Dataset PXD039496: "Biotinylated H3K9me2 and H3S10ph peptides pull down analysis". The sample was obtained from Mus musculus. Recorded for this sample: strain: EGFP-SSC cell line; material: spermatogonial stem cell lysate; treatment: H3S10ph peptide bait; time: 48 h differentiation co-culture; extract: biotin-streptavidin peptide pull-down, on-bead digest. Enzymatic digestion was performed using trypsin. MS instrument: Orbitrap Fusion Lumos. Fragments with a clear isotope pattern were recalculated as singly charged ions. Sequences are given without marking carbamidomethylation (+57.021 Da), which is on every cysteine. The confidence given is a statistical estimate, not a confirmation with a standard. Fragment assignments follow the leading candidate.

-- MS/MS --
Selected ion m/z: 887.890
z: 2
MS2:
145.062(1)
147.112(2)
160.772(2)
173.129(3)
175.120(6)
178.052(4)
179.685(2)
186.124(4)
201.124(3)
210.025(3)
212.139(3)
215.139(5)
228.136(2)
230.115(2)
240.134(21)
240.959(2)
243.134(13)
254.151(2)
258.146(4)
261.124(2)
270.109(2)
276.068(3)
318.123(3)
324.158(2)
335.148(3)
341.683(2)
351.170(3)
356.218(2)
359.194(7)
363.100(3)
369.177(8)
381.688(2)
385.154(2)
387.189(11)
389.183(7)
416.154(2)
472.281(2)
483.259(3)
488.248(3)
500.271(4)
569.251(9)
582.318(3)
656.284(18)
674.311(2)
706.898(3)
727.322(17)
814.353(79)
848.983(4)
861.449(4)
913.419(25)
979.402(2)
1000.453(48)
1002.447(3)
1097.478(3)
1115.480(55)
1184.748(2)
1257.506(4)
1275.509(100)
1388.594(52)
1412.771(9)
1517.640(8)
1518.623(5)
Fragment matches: 145.062 b2; 173.129 SL-28 internal; 175.120 y1; 201.124 SL internal; 215.139 LE-28 internal; 240.134 b3-18; 243.134 LE internal; 258.146 b3; 276.068 CD internal; 318.123 y2-17; 335.148 y2; 356.218 LEL internal; 359.194 a4; 363.100 CDS internal; 369.177 b4-18; 387.189 b4; 472.281 a5; 500.271 b5; 569.251 y4; 656.284 y5; 727.322 y6; 814.353 y7; 913.419 y8; 1000.453 y9; 1097.478 y10-18; 1115.480 y10; 1257.506 y11-18; 1275.509 y11; 1388.594 y12; 1517.640 y13
Call: GSLELCDSVSASSFCR, 0.99
PTMs: only the fixed ones
Chemical formula: C71H115N21O28S2
Calculated mass: 1773.7662 Da
Share of listed intensity explained: 84%
Bond coverage: 13 of 15
Source protein: U3 small nucleolar ribonucleoprotein protein IMP3 (Imp3, Q921Y2)
Observed mass: 1773.765 Da
Order not fixed by the main ion series: G1-S2, S13-F14